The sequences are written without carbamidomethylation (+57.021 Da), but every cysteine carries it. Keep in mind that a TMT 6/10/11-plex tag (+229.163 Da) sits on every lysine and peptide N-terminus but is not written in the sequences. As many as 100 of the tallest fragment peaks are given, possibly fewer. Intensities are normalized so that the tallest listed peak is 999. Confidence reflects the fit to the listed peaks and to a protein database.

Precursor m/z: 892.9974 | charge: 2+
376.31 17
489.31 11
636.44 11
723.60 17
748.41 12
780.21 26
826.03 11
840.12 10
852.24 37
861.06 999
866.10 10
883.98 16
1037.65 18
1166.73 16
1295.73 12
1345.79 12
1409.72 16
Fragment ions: y1 = 376.31, b10 = 1409.72, b4 = 748.41, y3 = 636.44
Top candidate: M[Oxidation]LEESNLSFLK, probable, 90%
Modified residues: oxidation on M1
Formula: C74[13C]8H135N15[15N]2O24S
Explained intensity: 4%
Bond coverage: 3 of 10
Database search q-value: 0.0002
Source protein: Caspase-8 (CASP8, Q14790)
Position in protein: 53-63
Neutral mass: 1783.980 Da

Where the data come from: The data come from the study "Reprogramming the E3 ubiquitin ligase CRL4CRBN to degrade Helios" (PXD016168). The origin of the sample is Homo sapiens. Sample conditions: run type: fraction series; strain: Jurkat; material: cells; health: T-cell acute lymphoblastic leukemia cell line; time: 4 hours; tmt channels: vehicle (DMSO) x3, ALV1 1 µM, ALV2 1 µM; fraction: 9. Cleaved with trypsin. Mass spectrometer Orbitrap Fusion Lumos, fragmentation CID. Fragments were measured at unit resolution, so match them within 0.5 m/z.